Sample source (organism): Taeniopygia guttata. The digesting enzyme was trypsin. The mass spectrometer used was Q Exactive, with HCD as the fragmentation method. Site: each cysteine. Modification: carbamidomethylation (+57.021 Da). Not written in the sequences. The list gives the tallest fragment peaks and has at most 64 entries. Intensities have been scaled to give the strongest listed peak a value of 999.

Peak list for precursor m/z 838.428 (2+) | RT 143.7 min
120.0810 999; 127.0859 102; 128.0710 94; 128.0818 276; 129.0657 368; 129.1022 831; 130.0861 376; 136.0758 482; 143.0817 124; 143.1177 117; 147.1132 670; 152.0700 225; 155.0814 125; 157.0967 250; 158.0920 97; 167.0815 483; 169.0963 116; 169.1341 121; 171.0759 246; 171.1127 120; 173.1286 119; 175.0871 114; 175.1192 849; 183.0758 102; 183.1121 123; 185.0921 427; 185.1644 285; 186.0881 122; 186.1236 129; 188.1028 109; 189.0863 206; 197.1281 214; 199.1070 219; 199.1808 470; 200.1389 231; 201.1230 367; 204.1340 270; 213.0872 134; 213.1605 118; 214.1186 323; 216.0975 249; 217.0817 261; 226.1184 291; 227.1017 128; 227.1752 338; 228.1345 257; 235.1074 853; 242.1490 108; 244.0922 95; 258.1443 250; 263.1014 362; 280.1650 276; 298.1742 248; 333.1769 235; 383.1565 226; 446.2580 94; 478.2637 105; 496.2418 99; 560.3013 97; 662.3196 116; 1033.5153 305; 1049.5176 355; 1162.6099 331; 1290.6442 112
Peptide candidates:
* TDPSILGGM(+31.99)IVNIGEK (prob. 0.40)
Peak assignments:
120.0810 999 <unassigned>; 127.0859 102 <unassigned>; 128.0710 94 <unassigned>; 128.0818 276 <unassigned>; 129.0657 368 <unassigned>; 129.1022 831 <y1-18>; 130.0861 376 <y1-17>; 136.0758 482 <unassigned>; 143.0817 124 <unassigned>; 143.1177 117 <unassigned>; 147.1132 670 <y1>; 152.0700 225 <unassigned>; 155.0814 125 <unassigned>; 157.0967 250 <unassigned>; 158.0920 97 <unassigned>; 167.0815 483 <unassigned>; 169.0963 116 <unassigned>; 169.1341 121 <unassigned>; 171.0759 246 <unassigned>; 171.1127 120 <unassigned>; 173.1286 119 <unassigned>; 175.0871 114 <unassigned>; 175.1192 849 <unassigned>; 183.0758 102 <unassigned>; 183.1121 123 <unassigned>; 185.0921 427 <unassigned>; 185.1644 285 <unassigned>; 186.0881 122 <unassigned>; 186.1236 129 <unassigned>; 188.1028 109 <unassigned>; 189.0863 206 <a2>; 197.1281 214 <unassigned>; 199.1070 219 <unassigned>; 199.1808 470 <unassigned>; 200.1389 231 <unassigned>; 201.1230 367 <unassigned>; 204.1340 270 <unassigned>; 213.0872 134 <unassigned>; 213.1605 118 <unassigned>; 214.1186 323 <unassigned>; 216.0975 249 <unassigned>; 217.0817 261 <b2>; 226.1184 291 <unassigned>; 227.1017 128 <unassigned>; 227.1752 338 <unassigned>; 228.1345 257 <unassigned>; 235.1074 853 <unassigned>; 242.1490 108 <unassigned>; 244.0922 95 <unassigned>; 258.1443 250 <y2-18>; 263.1014 362 <unassigned>; 280.1650 276 <unassigned>; 298.1742 248 <unassigned>; 333.1769 235 <y3>; 383.1565 226 <b4-18>; 446.2580 94 <y4>; 478.2637 105 <unassigned>; 496.2418 99 <b5-18>; 560.3013 97 <y5>; 662.3196 116 <unassigned>; 1033.5153 305 <unassigned>; 1049.5176 355 <y10>; 1162.6099 331 <y11>; 1290.6442 112 <unassigned>